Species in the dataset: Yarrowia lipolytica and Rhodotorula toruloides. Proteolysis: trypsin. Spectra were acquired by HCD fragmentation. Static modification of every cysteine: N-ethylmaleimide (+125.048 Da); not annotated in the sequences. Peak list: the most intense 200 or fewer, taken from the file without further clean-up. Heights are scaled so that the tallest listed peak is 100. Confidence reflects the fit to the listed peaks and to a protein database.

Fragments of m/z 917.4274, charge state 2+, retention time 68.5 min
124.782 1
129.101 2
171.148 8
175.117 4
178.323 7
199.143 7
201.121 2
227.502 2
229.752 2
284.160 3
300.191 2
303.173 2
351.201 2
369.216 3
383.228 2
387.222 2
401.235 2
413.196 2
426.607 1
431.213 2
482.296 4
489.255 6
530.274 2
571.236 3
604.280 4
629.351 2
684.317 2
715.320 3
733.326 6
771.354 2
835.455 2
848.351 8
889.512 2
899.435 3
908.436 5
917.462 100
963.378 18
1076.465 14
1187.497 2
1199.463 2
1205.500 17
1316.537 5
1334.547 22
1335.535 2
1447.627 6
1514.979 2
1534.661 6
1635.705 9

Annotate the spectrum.
1334.547 = y(10)+, 963.378 = y(7)+, 1205.500 = y(9)+, 1076.465 = y(8)+, 1635.705 = y(13)+, 171.148 = a(2)+, 848.351 = y(6)+, 199.143 = b(2)+, 1534.661 = y(12)+, 1447.627 = y(11)+, 733.326 = y(5)+, 489.255 = y(3)+, 1316.537 = y(10)-H2O+, 604.280 = y(4)+, 482.296 = b(5)-H2O+, 175.117 = y(1)+, 369.216 = b(4)-H2O+, 715.320 = y(5)-H2O+, 629.351 = b(6)+, 431.213 = internal-TSLE, 201.121 = internal-VT, 300.191 = b(3)+, 1187.497 = y(9)-H2O+, 303.173 = y(2)+, 387.222 = b(4)+, 401.235 = internal-VTSL

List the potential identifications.
VVTSLEELDDEDWQR 0.99

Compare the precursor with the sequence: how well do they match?
Compared with the calculated m/z (917.4287), the error amounts to -1.4 ppm.